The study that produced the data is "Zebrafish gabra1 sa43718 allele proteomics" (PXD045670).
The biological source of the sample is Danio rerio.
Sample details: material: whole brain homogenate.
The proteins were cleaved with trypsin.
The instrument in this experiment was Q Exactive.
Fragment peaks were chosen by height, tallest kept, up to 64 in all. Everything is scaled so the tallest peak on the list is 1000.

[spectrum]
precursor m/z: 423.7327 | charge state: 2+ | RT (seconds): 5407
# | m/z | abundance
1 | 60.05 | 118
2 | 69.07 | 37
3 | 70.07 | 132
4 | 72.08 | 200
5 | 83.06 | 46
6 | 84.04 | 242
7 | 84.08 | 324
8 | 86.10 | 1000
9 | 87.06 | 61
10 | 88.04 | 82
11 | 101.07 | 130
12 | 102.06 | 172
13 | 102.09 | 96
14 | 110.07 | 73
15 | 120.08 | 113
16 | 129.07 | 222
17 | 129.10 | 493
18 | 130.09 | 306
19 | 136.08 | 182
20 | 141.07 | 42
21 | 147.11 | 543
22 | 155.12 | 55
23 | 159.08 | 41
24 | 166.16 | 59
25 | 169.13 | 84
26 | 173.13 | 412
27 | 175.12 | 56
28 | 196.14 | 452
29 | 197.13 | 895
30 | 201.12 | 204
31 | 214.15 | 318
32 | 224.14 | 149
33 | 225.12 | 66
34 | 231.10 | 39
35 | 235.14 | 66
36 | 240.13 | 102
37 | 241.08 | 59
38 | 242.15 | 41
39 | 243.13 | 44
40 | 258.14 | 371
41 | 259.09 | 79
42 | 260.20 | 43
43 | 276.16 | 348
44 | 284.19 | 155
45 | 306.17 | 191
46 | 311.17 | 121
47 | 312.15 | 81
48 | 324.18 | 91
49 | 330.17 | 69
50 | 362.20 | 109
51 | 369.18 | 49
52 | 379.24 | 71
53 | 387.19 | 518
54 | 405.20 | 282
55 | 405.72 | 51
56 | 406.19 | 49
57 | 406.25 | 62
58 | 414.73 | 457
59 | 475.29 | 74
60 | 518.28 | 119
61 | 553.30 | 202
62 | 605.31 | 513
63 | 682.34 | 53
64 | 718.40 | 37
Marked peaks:
60.05,immonium S
84.04,immonium E-H2O
84.08,immonium K-NH3
86.10,immonium L/I
101.07,a(1)
102.06,immonium E
129.10,y(1)-H2O
130.09,y(1)-NH3
147.11,y(1)
173.13,int. IS-CO
201.12,int. IS
214.15,a(2)
224.14,b(2)-H2O
225.12,b(2)-NH3
231.10,int. EE-CO
241.08,int. EE-H2O
242.15,b(2)
243.13,int. IE
258.14,y(2)-H2O
259.09,int. EE
276.16,y(2)
311.17,b(3)-H2O
312.15,b(3)-NH3
330.17,int. SIE
387.19,y(3)-H2O
405.20,y(3)
414.73,p-H2O++
518.28,y(4)
553.30,b(5)-H2O
605.31,y(5)
682.34,b(6)-H2O
718.40,y(6)
Ranked matches:
  QISIEEK, probability 99%
Monoisotopic mass: 845.4494 Da
Precursor mass error: +1.7 ppm
Backbone bonds with an ion: 6 of 6
Protein: Flotillin-2a (flot2a, Q98TZ8)
Location: 267-273
Taxon: Danio rerio
Observed mass: 845.451 Da
Order not shown by the fragments: none